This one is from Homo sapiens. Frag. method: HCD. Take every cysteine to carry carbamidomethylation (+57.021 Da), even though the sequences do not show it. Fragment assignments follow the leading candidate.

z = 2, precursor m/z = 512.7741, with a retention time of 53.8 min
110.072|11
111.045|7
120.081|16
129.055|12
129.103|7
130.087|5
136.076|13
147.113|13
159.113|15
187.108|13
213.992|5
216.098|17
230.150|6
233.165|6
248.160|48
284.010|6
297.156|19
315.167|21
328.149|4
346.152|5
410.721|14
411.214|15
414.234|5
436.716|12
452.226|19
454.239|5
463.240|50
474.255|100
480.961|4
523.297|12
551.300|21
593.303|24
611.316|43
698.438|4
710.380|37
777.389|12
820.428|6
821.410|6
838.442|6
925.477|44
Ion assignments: 110.07: Imm-H, 129.10: y1-H2O+, 130.09: y1-NH3+, 147.11: y1+, 159.11: a2+, 187.11: b2+, 216.10: internal SQ, 230.15: y2-H2O+, 248.16: y2+, 297.16: b3-H2O+, 315.17: b3+, 328.15: internal PET, 410.72: y7-H2O++, 411.21: y7-NH3++, 414.23: b4+, 452.23: internal SQVH, 454.24: y8-H2O++, 463.24: y8++, 474.26: y4+, 523.30: a5+, 551.30: b5+, 593.30: y5-H2O+, 611.32: y5+, 710.38: y6+, 777.39: b7+, 820.43: y7-H2O+, 821.41: y7-NH3+, 838.44: y7+, 925.48: y8+
Leading candidate: VSQVHPETK 99%
Formula: C44H73N13O15; Explained intensity: 87%; Protein's organism: Homo sapiens; Order not shown by the fragments: P6-E7